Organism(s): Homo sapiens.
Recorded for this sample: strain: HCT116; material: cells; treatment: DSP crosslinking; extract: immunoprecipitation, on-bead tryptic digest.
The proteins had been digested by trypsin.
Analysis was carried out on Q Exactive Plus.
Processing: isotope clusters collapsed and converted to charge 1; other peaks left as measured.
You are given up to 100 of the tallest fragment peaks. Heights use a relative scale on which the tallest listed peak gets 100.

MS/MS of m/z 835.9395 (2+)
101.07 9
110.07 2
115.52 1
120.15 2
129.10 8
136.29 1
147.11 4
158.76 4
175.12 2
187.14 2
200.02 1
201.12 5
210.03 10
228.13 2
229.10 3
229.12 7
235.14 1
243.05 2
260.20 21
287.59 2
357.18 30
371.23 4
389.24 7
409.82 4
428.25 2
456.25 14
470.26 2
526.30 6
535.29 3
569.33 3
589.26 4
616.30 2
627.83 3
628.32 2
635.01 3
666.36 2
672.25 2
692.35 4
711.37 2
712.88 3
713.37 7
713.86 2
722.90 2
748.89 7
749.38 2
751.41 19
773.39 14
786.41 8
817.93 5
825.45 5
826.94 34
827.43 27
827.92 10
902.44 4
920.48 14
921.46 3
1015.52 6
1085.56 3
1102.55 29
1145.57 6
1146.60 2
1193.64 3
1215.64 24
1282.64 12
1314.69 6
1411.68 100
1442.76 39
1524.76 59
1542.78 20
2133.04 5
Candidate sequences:
#1 VEQVLSLEPQHELK and a sodium ion in place of a proton (+21.982 Da), position not fixed by the fragments: 90%
Protein's organism: Homo sapiens
Precursor neutral mass: 1669.864 Da
Ions assigned: 101.07 immonium Q, 110.07 immonium H, 129.10 y1-H2O, 147.11 y1, 201.12 a2, 228.13 QV internal, 229.12 b2, 260.20 y2, 357.18 b3, 371.23 y3-H2O, 389.24 y3, 428.25 a4, 456.25 b4, 470.26 EQVL internal, 526.30 y4, 569.33 b5, 712.88 y12-H2O++, 713.37 y12-NH3++, 751.41 y6, 786.41 y13++, 826.94 prec-H2O++, 827.43 prec-NH3++, 902.44 y7, 920.48 b8, 1015.52 y8, 1102.55 y9, 1145.57 b10, 1215.64 y10, 1282.64 b11, 1314.69 y11, 1411.68 b12, 1442.76 y12, 1524.76 b13